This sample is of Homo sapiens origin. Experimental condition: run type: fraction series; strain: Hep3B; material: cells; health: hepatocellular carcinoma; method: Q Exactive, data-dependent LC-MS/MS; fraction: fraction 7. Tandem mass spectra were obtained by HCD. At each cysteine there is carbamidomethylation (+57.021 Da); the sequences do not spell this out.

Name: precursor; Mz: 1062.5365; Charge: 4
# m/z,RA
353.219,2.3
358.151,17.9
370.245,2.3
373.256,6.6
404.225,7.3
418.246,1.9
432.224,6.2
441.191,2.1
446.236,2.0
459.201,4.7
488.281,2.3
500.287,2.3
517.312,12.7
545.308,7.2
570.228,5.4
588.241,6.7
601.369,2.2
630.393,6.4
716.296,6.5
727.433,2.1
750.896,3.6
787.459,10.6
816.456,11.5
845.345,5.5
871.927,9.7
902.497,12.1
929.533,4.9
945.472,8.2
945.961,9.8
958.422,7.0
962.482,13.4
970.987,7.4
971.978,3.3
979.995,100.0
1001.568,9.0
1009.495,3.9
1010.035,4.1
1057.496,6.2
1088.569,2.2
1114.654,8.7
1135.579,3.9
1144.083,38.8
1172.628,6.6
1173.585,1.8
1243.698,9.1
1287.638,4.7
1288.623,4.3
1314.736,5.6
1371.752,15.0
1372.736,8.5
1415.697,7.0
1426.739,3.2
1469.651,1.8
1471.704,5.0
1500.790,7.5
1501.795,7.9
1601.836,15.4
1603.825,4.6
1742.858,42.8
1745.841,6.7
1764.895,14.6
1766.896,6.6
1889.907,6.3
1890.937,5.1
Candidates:
1. PPQNVGEVYGVVKAYTTRVGIGAFPTEQDNEIGELLQTR selected as M+1, toss-up, 55%
2. PPQN(+0.98)VGEVYGVVKAYTTRVGIGAFPTEQDNEIGELLQTR, long shot, 25%
3. PPQ(+0.98)NVGEVYGVVKAYTTRVGIGAFPTEQDNEIGELLQTR, long shot, 10%
Organism: Homo sapiens
Observed mass: 4246.117 Da (M+1 peak)
What each peak is, taking the likeliest candidate: 404.225 = y3, 500.287 = y4-NH3, 517.312 = y4, 630.393 = y5, 816.456 = y7, 871.927 = y15++, 929.533 = y8, 945.472 = y16++, 971.978 = y17-H2O++, 1009.495 = y18++, 1135.579 = y21-NH3++, 1144.083 = y21++, 1172.628 = y10, 1287.638 = y11, 1415.697 = y12, 1601.836 = b15, 1742.858 = y15, 1889.907 = y16